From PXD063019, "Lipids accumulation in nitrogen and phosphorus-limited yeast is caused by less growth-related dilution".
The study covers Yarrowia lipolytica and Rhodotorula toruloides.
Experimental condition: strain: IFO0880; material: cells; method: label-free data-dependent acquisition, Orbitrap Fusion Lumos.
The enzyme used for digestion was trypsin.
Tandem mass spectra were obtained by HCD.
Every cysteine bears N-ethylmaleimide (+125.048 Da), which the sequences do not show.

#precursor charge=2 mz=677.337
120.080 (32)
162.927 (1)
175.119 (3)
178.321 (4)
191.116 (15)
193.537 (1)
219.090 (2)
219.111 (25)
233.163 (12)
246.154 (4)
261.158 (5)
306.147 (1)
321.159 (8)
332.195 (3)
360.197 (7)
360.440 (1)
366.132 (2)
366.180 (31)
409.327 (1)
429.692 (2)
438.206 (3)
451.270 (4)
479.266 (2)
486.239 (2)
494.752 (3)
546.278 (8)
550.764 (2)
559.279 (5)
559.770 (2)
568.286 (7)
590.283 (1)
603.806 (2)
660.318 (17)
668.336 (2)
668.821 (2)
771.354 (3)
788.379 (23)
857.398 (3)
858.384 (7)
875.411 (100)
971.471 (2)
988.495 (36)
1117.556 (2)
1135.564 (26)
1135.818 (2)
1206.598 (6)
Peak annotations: 175.119 [y1+ +R], 246.154 [y2+ +A], 360.197 [y3+ +N], 546.278 [y4+ +W], 660.318 [y5+ +N], 788.379 [y6+ +Q], 875.411 [y7+ +S], 438.206 [y7++], 988.495 [y8+ +L], 494.752 [y8++], 1135.564 [y9+ +F], 568.286 [y9++], 1206.598 [y10+ +A], 603.806 [y10++], 219.111 [b2+ +FA], 366.180 [b3+ +F], 479.266 [b4+ +L], 771.354 [y6-NH3+], 857.398 [y7-H2O+], 858.384 [y7-NH3+], 429.692 [y7-NH3++], 971.471 [y8-NH3+], 486.239 [y8-NH3++], 1117.556 [y9-H2O+], 559.279 [y9-H2O++], 559.770 [y9-NH3++], 191.116 [a2+], 451.270 [a4+], 668.336 [p-H2O++], 668.821 [p-NH3++], 233.163 [FL-CO internal], 261.158 [FL internal], 332.195 [AFL internal], 120.080 [Imm-F]
Peptide: FAFLSQNWNAR
Estimated confidence: 0.99
PTMs: none
Formula: C63H88N18O16
Theoretical neutral mass: 1352.6626 Da
Bonds covered: 10 of 10
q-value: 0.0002
Source protein: cysteine--tRNA ligase (FGENESH: predicted gene_11.147, A0A0K3CMW0)
Organism: Rhodotorula toruloides
Neutral mass: 1352.659 Da
Order not shown by the fragments: none